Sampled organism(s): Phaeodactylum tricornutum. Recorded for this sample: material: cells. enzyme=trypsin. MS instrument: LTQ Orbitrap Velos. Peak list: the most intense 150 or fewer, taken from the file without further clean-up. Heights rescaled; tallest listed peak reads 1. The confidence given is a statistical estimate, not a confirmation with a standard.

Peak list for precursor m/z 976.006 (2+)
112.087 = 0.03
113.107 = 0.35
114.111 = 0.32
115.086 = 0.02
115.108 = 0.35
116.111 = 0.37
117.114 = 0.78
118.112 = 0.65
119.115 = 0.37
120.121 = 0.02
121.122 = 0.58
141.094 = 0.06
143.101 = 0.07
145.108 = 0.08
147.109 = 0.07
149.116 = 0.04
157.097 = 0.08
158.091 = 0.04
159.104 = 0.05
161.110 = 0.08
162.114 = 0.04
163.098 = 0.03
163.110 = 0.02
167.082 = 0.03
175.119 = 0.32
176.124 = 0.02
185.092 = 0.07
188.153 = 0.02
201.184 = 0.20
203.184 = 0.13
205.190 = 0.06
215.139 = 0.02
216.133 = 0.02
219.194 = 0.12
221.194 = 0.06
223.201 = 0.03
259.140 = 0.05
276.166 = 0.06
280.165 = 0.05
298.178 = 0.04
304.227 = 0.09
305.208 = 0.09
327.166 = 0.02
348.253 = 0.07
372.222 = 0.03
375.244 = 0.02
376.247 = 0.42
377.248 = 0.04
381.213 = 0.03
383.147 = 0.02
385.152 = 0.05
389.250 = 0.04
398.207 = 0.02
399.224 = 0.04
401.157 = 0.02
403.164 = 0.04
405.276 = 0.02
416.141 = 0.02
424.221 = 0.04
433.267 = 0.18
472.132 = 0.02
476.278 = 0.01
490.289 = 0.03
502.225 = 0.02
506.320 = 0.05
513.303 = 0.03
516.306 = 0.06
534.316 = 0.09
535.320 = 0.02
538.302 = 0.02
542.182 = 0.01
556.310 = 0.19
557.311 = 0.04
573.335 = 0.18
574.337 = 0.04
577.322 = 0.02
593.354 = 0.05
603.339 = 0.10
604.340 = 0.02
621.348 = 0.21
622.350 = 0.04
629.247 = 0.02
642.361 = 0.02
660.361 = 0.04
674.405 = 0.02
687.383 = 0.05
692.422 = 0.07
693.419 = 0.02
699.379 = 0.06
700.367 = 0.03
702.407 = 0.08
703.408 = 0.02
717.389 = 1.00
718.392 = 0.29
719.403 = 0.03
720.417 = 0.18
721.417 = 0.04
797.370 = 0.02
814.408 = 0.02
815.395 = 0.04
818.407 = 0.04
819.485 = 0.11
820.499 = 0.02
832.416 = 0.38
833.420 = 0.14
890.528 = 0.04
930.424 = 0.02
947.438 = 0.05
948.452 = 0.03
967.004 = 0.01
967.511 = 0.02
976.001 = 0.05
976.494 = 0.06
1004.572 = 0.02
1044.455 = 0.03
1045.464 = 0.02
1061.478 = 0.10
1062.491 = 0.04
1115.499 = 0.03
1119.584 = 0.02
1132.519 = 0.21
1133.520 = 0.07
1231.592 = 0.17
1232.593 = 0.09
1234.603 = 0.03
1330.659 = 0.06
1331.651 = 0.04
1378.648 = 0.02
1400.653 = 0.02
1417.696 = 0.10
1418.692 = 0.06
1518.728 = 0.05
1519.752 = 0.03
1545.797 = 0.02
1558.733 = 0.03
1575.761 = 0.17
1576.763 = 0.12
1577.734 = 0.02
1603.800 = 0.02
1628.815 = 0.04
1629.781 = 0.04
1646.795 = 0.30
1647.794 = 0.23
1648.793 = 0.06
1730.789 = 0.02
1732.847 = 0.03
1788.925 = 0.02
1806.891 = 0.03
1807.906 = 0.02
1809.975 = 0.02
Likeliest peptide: (+304.21)-AGTSVVANDDGSPSLTR
Posterior probability: 0.99
Alternative assignments: none close
Mods: an iTRAQ 8-plex tag on the N-terminus
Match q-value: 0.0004
Source protein: Aspartate/glutamate/uridylate kinase domain-containing protein (PTTT1_LOCUS31643, A0A8J9SZJ0)
Protein's organism: Phaeodactylum tricornutum
Neutral mass: 1949.997 Da
Stretches of unproven order: none
Explained peaks: 175.119 is y1, 276.166 is y2, 389.250 is y3, 476.278 is y4, 573.335 is y5, 660.361 is y6, 717.389 is y7, 832.416 is y8, 947.438 is y9, 1061.478 is y10, 1132.519 is y11, 1231.592 is y12, 1330.659 is y13, 1417.696 is y14, 1518.728 is y15, 1575.761 is y16, 376.247 is b1, 433.267 is b2, 534.316 is b3, 621.348 is b4, 720.417 is b5, 819.485 is b6, 890.528 is b7, 1004.572 is b8, 1119.584 is b9, 1234.603 is b10, 1378.648 is b12, 158.091 is y1-NH3, 259.140 is y2-NH3, 372.222 is y3-NH3, 556.310 is y5-NH3, 642.361 is y6-H2O, 699.379 is y7-H2O, 700.367 is y7-NH3, 814.408 is y8-H2O, 815.395 is y8-NH3, 930.424 is y9-NH3, 1044.455 is y10-NH3, 1115.499 is y11-NH3, 1400.653 is y14-NH3, 1558.733 is y16-NH3, 516.306 is b3-H2O, 603.339 is b4-H2O, 702.407 is b5-H2O, 348.253 is a1, 405.276 is a2, 506.320 is a3, 593.354 is a4, 692.422 is a5, 967.004 is p-H2O^2, 976.001 is p^2, 157.097 is int. SP-CO, 167.082 is int. SP-H2O, 185.092 is int. SP, 215.139 is int. LT, 280.165 is int. PSL-H2O, 298.178 is int. PSL, 399.224 is int. PSLT, 416.141 is int. ANDD, 112.087 is imm R-NH3, 113.107 is reporter ion, 114.111 is reporter ion, 115.108 is reporter ion, 116.111 is reporter ion, 117.114 is reporter ion, 118.112 is reporter ion, 119.115 is reporter ion, 120.121 is reporter ion, 121.122 is reporter ion, 176.124 is y1 13C, 377.248 is b1 13C, 535.320 is b3 13C, 557.311 is y5-NH3 13C, 574.337 is y5 13C, 604.340 is b4-H2O 13C, 622.350 is b4 13C, 693.419 is a5 13C, 703.408 is b5-H2O 13C, 718.392 is y7 13C, 721.417 is b5 13C, 833.420 is y8 13C, 967.511 is p-H2O^2 13C, 976.494 is p^2 13C, 1045.464 is y10-NH3 13C, 1133.520 is y11 13C, 1232.593 is y12 13C, 1331.651 is y13 13C, 1418.692 is y14 13C, 1576.763 is y16 13C